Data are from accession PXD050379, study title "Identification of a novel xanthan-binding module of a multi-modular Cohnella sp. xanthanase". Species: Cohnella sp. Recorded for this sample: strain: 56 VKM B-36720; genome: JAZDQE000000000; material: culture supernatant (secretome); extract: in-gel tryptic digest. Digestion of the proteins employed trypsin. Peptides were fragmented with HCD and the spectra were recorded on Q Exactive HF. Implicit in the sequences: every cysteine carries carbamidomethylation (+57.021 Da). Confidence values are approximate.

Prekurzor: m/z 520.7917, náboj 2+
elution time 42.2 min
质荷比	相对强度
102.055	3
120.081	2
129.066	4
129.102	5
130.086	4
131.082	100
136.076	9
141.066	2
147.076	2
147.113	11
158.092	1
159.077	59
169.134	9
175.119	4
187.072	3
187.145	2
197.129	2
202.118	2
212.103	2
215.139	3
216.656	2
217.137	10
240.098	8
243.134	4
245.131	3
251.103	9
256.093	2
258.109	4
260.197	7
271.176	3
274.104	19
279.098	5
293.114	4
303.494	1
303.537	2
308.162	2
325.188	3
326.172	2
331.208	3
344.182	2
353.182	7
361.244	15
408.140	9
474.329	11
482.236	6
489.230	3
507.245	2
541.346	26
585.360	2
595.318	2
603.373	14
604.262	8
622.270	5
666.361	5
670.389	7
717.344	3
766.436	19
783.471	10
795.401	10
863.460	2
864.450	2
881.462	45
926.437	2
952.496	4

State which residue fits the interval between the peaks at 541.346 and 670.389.
A gap of 129.043 fits glutamate (E), residue mass 129.043.

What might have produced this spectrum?
EQLEPLGVR
Confidence: very strong

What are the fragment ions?
m/z 175.119: y1+ +R
m/z 331.208: y3+ +GV
m/z 541.346: y5+ +PL
m/z 271.176: y5++
m/z 670.389: y6+ +E
m/z 783.471: y7+ +L
m/z 258.109: b2+ +EQ
m/z 158.092: y1-NH3+
m/z 240.098: b2-H2O+
m/z 353.182: b3-H2O+
m/z 102.055: a1+